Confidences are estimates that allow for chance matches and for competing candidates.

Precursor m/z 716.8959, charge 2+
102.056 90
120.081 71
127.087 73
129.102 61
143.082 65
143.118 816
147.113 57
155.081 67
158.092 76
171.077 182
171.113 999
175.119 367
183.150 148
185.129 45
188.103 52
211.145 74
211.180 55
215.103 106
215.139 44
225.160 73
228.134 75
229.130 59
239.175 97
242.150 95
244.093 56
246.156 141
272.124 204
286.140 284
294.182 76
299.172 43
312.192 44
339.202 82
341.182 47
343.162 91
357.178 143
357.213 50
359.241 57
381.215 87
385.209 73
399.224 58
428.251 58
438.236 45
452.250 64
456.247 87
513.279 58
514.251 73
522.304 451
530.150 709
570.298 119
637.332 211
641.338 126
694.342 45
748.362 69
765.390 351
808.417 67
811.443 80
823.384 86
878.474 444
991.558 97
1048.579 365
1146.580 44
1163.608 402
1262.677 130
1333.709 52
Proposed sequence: VAVN[Deamidated]GLLQDYLAR (prob. 0.99)
Theoretical neutral mass: 1431.7722 Da
Precursor error: +3.5 ppm
Share of listed intensity explained: 66%
Bonds covered: 12 of 12
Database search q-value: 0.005
Protein: Cartilage intermediate layer protein 2 (CILP2, F7CCP9)
Taxon: Equus caballus
Observed mass: 1431.777 Da
Identified fragments: 143.118 -> a2; 158.092 -> y1-NH3; 171.113 -> b2; 175.119 -> y1; 185.129 -> int LA; 215.103 -> int VN[Deamidated]; 229.130 -> y2-NH3; 242.150 -> int LQ; 244.093 -> int QD; 246.156 -> y2; 272.124 -> int VN[Deamidated]G; 286.140 -> int AVN[Deamidated]; 343.162 -> int AVN[Deamidated]G; 357.178 -> int LQD; 357.213 -> a4; 359.241 -> y3; 385.209 -> b4; 399.224 -> int N[Deamidated]GLL; 522.304 -> y4; 637.332 -> y5; 748.362 -> y6-NH3; 765.390 -> y6; 878.474 -> y7; 991.558 -> y8; 1048.579 -> y9; 1146.580 -> y10-NH3; 1163.608 -> y10; 1262.677 -> y11; 1333.709 -> y12

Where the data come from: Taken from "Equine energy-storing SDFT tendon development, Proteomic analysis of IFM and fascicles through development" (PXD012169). The biological material was derived from Equus caballus. Sample conditions: material: superficial digital flexor tendon fascicles; time: 1-2 years. Cleaved with trypsin. Instrument = Q Exactive.